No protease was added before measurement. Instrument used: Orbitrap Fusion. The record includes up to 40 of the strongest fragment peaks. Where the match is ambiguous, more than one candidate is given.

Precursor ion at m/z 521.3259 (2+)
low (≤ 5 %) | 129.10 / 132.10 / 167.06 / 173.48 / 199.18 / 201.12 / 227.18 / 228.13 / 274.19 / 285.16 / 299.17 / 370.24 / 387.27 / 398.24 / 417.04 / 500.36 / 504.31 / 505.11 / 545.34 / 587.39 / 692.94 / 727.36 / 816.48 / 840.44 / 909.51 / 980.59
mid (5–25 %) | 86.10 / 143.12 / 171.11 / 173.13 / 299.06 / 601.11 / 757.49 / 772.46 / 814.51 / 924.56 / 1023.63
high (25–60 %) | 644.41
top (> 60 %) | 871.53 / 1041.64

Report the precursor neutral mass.
1040.637 Da, where the mass equals 2 times (m/z − 1.00728).

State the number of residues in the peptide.
Its length is 11 residues.

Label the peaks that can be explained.
274.19 y2 +RV
387.27 y3 +I
500.36 y4 +I
587.39 y5 +S
644.41 y6 +G
757.49 y7 +L
814.51 y8 +G
871.53 y9 +G
171.11 b2 +AV
228.13 b3 +G
285.16 b4 +G
398.24 b5 +L
924.56 b10
370.24 y3-NH3
143.12 a2
1041.64 precursor
173.13 internal SI-CO
199.18 internal II-CO
201.12 internal SI
227.18 internal II
86.10 L/I immonium

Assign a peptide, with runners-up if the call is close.
AVGGLGSIIRV
Match confidence: secure, 99%
Next best: none

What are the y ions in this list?
y2, y3, y4, y5, y6, y7, y8 and y9.

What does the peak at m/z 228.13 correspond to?
The ion b3 accounts for m/z 228.13: the first 3 residues (AVG), charge 1+.